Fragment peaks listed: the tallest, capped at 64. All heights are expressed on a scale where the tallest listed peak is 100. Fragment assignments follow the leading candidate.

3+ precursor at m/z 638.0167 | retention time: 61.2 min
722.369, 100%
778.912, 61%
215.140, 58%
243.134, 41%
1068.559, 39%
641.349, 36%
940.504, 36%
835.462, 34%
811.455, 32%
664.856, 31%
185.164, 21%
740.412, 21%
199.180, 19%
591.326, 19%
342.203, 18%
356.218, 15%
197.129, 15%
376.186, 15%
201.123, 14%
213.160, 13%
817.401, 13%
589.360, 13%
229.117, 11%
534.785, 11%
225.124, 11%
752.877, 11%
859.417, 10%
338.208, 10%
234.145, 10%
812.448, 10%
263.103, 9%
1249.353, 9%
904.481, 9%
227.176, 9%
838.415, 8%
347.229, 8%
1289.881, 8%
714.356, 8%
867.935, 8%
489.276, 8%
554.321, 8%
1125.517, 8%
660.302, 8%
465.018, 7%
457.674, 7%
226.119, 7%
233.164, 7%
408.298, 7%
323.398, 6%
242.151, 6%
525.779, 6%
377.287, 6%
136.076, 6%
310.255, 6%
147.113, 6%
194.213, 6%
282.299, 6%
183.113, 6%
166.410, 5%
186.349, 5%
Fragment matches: [(147.113, "y1+"), (554.321, "y4+"), (641.349, "y5+"), (740.412, "y6+"), (811.455, "y7+"), (940.504, "y8+"), (1068.559, "y9+"), (534.785, "y9++"), (591.326, "y10++"), (664.856, "y11++"), (722.369, "y12++"), (778.912, "y13++"), (835.462, "y14++"), (243.134, "b2+"), (356.218, "b3+"), (525.779, "y9-H2O++"), (225.124, "b2-H2O+"), (338.208, "b3-H2O+"), (215.140, "a2+"), (199.180, "int. LL-CO"), (201.123, "int. ID-CO"), (227.176, "int. LL"), (229.117, "int. ID"), (242.151, "int. IQ"), (263.103, "int. DF"), (342.203, "int. LID"), (376.186, "int. IDF"), (489.276, "int. LIDF")]
Best match: ELLIDFIQEAVSHNRK - high, 99%
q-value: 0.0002; Protein match: Glucose-1-phosphate adenylyltransferase, GlgD subunit (glgD, B0M9V9); Position in protein: 203-218; Residues whose order the peaks leave open: E1-L2, H13-R15

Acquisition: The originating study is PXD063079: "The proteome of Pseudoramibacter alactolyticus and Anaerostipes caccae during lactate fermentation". The study's record names Anaerostipes caccae and Pseudoramibacter alactolyticus. Experimental condition: material: cells; time: mid-exponential phase. Digestion protease: trypsin. Spectra from Q Exactive, fragmentation method HCD.